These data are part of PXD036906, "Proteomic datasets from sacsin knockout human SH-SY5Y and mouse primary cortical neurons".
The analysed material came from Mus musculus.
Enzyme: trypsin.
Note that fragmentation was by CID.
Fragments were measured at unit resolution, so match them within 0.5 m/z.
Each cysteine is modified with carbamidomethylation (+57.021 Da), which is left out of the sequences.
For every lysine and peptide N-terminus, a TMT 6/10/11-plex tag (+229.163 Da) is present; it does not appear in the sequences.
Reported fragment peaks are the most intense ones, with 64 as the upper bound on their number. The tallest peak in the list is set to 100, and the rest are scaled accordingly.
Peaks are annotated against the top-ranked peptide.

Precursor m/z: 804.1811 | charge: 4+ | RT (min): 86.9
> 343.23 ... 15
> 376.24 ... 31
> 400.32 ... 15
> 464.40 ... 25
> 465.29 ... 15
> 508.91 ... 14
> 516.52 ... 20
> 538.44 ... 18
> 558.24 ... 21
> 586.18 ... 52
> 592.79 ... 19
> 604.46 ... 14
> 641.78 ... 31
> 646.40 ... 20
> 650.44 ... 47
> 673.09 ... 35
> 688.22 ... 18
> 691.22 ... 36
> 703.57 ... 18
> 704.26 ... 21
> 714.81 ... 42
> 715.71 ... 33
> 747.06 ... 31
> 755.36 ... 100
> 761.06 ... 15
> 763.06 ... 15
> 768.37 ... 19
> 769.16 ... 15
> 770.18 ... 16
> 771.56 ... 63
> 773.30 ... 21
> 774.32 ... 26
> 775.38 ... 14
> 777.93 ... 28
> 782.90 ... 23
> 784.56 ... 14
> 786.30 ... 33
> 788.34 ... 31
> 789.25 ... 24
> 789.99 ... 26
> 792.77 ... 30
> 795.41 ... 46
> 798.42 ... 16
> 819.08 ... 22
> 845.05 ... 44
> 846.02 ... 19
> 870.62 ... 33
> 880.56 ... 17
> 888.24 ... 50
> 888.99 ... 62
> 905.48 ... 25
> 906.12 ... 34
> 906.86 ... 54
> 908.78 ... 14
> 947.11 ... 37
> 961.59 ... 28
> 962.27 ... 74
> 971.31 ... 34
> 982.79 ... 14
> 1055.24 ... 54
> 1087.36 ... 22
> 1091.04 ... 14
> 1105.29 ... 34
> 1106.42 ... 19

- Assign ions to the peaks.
  - 376.24: y1 +K
- 961.59: y4 +KLD
- 538.44: y5^2 +N
- 650.44: y7^2 +SH
- 888.99: y11^2
- 592.79: y11^3
- 962.27: y12^2 +F
- 641.78: y12^3
- 1055.24: y13^2 +W
- 880.56: y19^3
- 688.22: b4
- 1105.29: b9
- 763.06: b12^2 +WFS
- 1087.36: b9-18
- 1106.42: b9 M+1

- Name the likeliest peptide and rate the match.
  SEEITTGSAWFSFLESHNKLDK - 99%

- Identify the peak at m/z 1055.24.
  The peak at m/z 1055.24 comes from y13^2, that is, the last 13 residues (WFSFLESHNKLDK), charge 2+.

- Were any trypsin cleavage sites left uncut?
  The missed-cleavage count is 1, with no cut after K19.